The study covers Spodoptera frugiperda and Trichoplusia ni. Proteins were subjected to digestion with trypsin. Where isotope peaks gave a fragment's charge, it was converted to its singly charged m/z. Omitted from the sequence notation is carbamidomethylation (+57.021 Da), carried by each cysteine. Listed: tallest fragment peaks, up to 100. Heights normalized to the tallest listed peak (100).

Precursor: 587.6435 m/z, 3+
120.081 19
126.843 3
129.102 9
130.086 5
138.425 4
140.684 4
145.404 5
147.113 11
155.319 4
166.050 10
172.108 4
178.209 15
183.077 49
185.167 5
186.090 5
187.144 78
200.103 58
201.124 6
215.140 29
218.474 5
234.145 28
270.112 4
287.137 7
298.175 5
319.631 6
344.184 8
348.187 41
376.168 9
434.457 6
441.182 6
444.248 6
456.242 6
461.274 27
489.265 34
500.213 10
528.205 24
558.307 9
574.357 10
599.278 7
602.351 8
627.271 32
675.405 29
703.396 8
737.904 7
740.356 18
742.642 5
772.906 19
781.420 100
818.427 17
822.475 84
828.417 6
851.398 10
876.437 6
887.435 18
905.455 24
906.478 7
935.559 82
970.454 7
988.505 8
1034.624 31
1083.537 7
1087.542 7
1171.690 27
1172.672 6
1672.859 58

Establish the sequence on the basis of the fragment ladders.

Precursor: m/z 587.6435; charge: 3+; neutral mass: 1759.909 Da.

y series, read from the C-terminus, beginning at water plus a proton (19.018):
y1 147.113: +128.095 = K
y2 234.145: +87.032 = S
y3 348.187: +114.042 = N
y4 461.274: +113.087 = L/I
y5 574.357: +113.083 = L/I
y6 675.405: +101.048 = T
y7 822.475: +147.070 = F
y8 935.559: +113.084 = L/I
y9 1034.624: +99.065 = V
y10 1171.690: +137.066 = H
MH+ exceeds the last y ion by 589.23, corresponding to a gap, left open

b series, N-terminal residue first, counted from a proton (1.007):
b2 200.103: +199.096 = a gap (could be A + Q, in either order)
b3 287.137: +87.034 = S

Joining the ladders at b 287.137 and y 1171.690: 303.10 = a gap, left open

Putting the steps together: [gap 199.096]S[gap 303.10]HVLFTLLNSK. This is not a full sequence. I and L are not distinguished.

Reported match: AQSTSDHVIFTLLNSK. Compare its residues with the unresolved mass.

- AQ: calculated 199.096, observed 199.096
- TSD: calculated 303.107, observed 303.10
The peptide's calculated mass is 1759.910 Da.

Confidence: very high, 99%
Annotation:
y1 147.113
y2 234.145
y3 348.187
y4 461.274
y5 574.357
y6 675.405
y7 822.475
y8 935.559
y9 1034.624
y10 1171.690
y13 2+ 737.904
y14 2+ 781.420
b2 200.103
b3 287.137
y1-H2O 129.102
y1-NH3 130.086
y4-NH3 444.248
y14-NH3 2+ 772.906
y15-NH3 1672.859
b2-NH3 183.077
b3-NH3 270.112
a2 172.108
internal-TL-CO 187.144
internal-TL 215.140
imm F 120.081